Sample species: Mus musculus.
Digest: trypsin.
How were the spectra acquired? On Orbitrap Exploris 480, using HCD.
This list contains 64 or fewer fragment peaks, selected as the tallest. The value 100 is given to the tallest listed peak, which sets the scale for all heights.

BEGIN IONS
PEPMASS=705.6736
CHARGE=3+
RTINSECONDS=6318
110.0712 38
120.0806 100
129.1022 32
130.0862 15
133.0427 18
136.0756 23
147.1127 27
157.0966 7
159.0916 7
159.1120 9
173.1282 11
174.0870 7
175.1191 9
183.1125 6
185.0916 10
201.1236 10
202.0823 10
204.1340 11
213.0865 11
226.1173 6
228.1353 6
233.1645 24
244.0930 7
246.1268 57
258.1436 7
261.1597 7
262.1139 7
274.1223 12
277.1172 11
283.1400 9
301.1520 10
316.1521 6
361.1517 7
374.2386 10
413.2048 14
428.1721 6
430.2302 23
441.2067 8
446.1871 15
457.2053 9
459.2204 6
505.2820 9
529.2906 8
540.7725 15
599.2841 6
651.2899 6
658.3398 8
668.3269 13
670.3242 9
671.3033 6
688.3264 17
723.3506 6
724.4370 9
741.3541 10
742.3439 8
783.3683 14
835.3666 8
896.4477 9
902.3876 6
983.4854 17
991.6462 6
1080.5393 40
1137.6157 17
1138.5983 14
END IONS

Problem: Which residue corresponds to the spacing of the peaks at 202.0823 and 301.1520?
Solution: The separation is 99.0697, consistent with valine (V) at residue mass 99.0684.

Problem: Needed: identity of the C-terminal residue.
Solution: The residue is lysine (K).

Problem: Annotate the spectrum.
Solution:
147.1127	y_1
173.1282	y_3++
505.2820	y_4
783.3683	y_6
896.4477	y_7
983.4854	y_8
1080.5393	y_9
540.7725	y_9++
202.0823	b_2
301.1520	b_3
459.2204	b_5
688.3264	b_8
129.1022	y_1-H2O
130.0862	y_1-NH3
283.1400	b_3-H2O
441.2067	b_5-H2O
599.2841	b_7-H2O
671.3033	b_8-NH3
741.3541	b_9-H2O
174.0870	a_2
157.0966	PS-CO internal
183.1125	VT-H2O internal
185.0916	PS internal
201.1236	VT internal
258.1436	VTG internal
277.1172	FE internal
316.1521	SLD internal
413.2048	PSLD internal
120.0806	Imm-F
133.0427	Imm-C(cam)
136.0756	Imm-Y

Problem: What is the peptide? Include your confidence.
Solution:
#1 NSVTGGTAAFEPSLDYC(+57.02)VVK (confidence 99%)

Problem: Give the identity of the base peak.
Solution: At m/z 120.0806: Imm-F, corresponding to the immonium ion of phenylalanine.

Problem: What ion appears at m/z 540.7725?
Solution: m/z 540.7725 represents y_9++, namely the last 9 residues (PSLDYCVVK), charge 2+.

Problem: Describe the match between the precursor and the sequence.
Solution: Calculation gives m/z 705.6736, hence an error of 0.0 ppm.

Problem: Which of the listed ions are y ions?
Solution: y1, y3, y4, y6, y7, y8 and y9.